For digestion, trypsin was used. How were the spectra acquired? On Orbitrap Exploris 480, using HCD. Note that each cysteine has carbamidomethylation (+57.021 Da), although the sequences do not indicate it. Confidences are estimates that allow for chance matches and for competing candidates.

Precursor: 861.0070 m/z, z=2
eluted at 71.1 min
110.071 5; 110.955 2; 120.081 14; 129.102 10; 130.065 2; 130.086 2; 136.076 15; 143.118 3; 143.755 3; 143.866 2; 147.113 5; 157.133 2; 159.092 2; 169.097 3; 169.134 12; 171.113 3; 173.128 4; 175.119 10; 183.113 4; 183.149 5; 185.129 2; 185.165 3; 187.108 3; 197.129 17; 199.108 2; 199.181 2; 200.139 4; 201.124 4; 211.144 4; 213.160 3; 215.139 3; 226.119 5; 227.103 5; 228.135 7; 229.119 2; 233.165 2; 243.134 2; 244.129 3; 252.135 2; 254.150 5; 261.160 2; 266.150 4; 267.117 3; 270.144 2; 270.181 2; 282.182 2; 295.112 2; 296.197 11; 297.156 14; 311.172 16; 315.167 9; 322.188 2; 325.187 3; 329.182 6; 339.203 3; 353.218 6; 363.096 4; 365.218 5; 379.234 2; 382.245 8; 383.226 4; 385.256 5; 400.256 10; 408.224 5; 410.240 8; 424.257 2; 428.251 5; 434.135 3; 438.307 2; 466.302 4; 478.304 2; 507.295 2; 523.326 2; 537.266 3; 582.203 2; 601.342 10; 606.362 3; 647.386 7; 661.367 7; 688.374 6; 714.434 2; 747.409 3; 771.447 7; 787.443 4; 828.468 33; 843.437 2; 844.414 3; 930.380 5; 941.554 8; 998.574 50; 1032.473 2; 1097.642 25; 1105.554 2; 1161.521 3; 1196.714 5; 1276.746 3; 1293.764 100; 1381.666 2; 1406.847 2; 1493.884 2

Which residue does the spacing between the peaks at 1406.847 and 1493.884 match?
The peaks are 87.037 apart, matching serine (S) with residue mass 87.032.

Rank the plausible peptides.
AGVSLPVVGIGGIGAANLR, 0.99

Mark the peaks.
143.118  internal-GI-CO
169.097  internal-VS-H2O
169.134  internal-PV-CO
171.113  internal-GI
173.128  internal-SL-CO
175.119  y1
183.113  internal-SL-H2O
183.149  internal-LP-CO
187.108  internal-VS
197.129  internal-PV
200.139  a3
201.124  internal-SL
211.144  internal-LP
226.119  internal-GVS-H2O
228.135  b3
244.129  internal-GVS
270.181  internal-VGI
296.197  internal-PVV
297.156  b4-H2O
315.167  b4
353.218  internal-PVVG
400.256  a5
410.240  b5-H2O
428.251  b5
466.302  internal-PVVGI
507.295  b6-H2O
523.326  internal-PVVGIG
601.342  y6
606.362  b7-H2O
647.386  y14 2+
771.447  y8
828.468  y9
941.554  y10
998.574  y11
1097.642  y12
1196.714  y13
1276.746  y14-NH3
1293.764  y14
1406.847  y15
1493.884  y16

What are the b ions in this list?
b3, b4 and b5.

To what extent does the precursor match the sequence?
The calculated m/z equals 861.0071; accordingly, the error equals -0.1 ppm.

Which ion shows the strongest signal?
You are looking at y14 at m/z 1293.764, which corresponds to the last 14 residues (PVVGIGGIGAANLR), charge 1+.

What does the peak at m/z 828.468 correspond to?
m/z 828.468 is identified as y9, representing the last 9 residues (GGIGAANLR), charge 1+.